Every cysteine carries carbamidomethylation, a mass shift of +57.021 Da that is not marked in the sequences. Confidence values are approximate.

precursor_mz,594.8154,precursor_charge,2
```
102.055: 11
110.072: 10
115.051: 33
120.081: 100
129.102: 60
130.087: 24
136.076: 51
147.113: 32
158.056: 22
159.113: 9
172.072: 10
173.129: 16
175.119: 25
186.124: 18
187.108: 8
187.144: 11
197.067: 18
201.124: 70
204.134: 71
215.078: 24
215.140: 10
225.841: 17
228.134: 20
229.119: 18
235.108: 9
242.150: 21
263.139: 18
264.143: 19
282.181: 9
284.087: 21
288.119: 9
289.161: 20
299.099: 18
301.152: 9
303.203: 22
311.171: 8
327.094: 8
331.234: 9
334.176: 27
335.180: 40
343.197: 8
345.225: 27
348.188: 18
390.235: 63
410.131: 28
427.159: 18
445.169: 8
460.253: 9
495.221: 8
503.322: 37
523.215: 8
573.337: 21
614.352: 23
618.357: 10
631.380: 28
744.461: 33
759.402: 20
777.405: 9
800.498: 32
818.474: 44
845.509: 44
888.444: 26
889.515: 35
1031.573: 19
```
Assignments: {"imm E": 102.055, "y(1)-H2O": 129.102, "y(1)-NH3": 130.087, "y(1)": 147.113, "b(1)": 158.056, "y(2)-H2O": 186.124, "y(2)-NH3": 187.108, "b(2)-H2O": 197.067, "y(2)": 204.134, "b(2)": 215.078, "internal GET": 288.119, "y(3)": 303.203, "b(3)-NH3": 327.094, "internal TLQ": 343.197, "y(4)": 390.235, "b(4)-H2O": 427.159, "b(4)": 445.169, "y(5)": 503.322, "y(6)-NH3": 614.352, "y(6)": 631.380, "y(7)": 744.461, "y(8)": 845.509, "y(10)": 1031.573}
ID: (+43.01)-NGETLQISVGK (confidence 85%); something else (confidence 15%)
Modifications: carbamylation on the N-terminus; Molecular formula: C49H85N15O19; Calculated monoisotopic mass: 1187.6146 Da; Precursor mass error: +1.4 ppm; Bond coverage: 10 of 10; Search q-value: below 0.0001; From protein: Thioredoxin-related transmembrane protein 4 (Tmx4, Q8C0L0); Organism: Mus musculus; Precursor neutral mass: 1187.616 Da

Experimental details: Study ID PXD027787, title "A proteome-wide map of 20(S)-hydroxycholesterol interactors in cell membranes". The origin of the sample is Mus musculus. Biotinylated probe pulldowns from NIH3T3 cell lysates; on-bead reduction, alkylation and trypsin digestion; C18 stage-tip desalting; TMT6/TMT10 labelling or label-free; Orbitrap Eclipse with real-time search and Q Exactive HF. Experimental condition: strain: NIH3T3; material: cell lysate; extract: biotinylated 20(S)-hydroxycholesterol probe pulldown. Protein digestion was performed with trypsin. Fragmentation: HCD.